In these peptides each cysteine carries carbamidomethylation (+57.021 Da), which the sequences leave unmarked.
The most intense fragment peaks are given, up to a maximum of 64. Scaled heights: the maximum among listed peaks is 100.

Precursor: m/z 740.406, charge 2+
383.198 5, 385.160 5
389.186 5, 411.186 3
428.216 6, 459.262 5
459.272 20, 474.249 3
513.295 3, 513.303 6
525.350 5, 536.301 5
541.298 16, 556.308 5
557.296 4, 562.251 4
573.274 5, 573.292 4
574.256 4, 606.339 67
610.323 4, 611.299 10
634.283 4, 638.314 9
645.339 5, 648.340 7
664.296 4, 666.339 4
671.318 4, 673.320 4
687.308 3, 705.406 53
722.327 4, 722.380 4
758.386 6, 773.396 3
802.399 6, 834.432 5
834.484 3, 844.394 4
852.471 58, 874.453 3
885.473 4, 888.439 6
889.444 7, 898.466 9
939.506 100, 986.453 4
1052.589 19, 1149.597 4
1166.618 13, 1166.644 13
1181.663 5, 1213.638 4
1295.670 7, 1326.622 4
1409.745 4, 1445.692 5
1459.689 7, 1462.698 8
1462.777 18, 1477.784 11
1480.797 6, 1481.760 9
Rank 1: AIENLSFVFGLNR (99%)
Modified residues: none
Formula: C68H106N18O19
Residues whose order the peaks leave open: A1-I2, G10-R13
Peaks accounted for:
| m/z | ion |
|---|---|
| 459.27 | y4 |
| 606.34 | y5 |
| 705.41 | y6 |
| 852.47 | y7 |
| 939.51 | y8 |
| 1052.59 | y9 |
| 1166.64 | y10 |
| 1295.67 | y11 |
| 648.34 | y11^2 |
| 428.22 | b4 |
| 541.30 | b5 |
| 874.45 | b8 |
| 1149.60 | y10-17 |
| 411.19 | b4-17 |
| 610.32 | b6-18 |
| 611.30 | b6-17 |
| 758.39 | b7-17 |
| 513.30 | a5 |

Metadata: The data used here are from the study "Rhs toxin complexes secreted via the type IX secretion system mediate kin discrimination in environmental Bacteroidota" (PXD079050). The sample was taken from Chryseobacterium nematophagum. The sample: material: culture supernatant (secreted proteins); time: overnight culture; extract: TCA precipitation. The protein sample was treated with trypsin for digestion. Source instrument: timsTOF HT.